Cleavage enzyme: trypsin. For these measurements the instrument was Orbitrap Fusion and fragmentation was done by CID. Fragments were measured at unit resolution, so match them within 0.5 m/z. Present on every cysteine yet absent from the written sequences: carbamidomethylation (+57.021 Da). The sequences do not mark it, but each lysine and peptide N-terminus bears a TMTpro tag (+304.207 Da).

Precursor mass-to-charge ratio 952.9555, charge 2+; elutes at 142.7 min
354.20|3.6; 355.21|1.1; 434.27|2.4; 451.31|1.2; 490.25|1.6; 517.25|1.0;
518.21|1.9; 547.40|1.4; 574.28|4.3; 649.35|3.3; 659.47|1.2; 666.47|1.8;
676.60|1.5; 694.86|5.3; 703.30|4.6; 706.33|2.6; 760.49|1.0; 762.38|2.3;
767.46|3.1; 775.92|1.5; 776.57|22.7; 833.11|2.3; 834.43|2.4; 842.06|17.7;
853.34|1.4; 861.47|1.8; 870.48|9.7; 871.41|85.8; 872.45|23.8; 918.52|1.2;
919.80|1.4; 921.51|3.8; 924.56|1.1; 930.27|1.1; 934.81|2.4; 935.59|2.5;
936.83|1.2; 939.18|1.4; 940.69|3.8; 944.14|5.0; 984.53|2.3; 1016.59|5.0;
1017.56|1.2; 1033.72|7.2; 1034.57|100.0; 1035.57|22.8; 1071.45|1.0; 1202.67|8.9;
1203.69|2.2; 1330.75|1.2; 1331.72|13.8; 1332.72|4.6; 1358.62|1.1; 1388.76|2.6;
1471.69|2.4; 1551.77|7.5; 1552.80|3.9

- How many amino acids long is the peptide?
  Residue count: 15.

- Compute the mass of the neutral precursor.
  1903.896 Da = 2 × (m/z − 1.00728).

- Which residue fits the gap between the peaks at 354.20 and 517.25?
  Between the peaks lies a gap of 163.05, matching tyrosine (Y), for which the residue mass is 163.06.

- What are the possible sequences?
  ELGDDSLPAEGYMGF
Probability: 99%

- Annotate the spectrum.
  {"1034.57": "b7", "871.41": "y8", "872.45": "y8 iso1", "1035.57": "b7 iso1", "1331.72": "b10", "1202.67": "b9", "1551.77": "b12", "1016.59": "b7-H2O", "944.14": "parent-H2O++", "703.30": "y6", "1332.72": "b10 iso1", "574.28": "y5", "1552.80": "b12 iso1", "921.51": "b6", "354.20": "y3", "1388.76": "b11", "1471.69": "y14", "834.43": "b5", "434.27": "b1", "984.53": "y9", "1203.69": "b9 iso1", "547.40": "b2", "1017.56": "b7-H2O iso1", "355.21": "y3 iso1", "517.25": "y4"}

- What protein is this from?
  Ankyrin-3 (ANK3, Q12955), residues 891 to 905.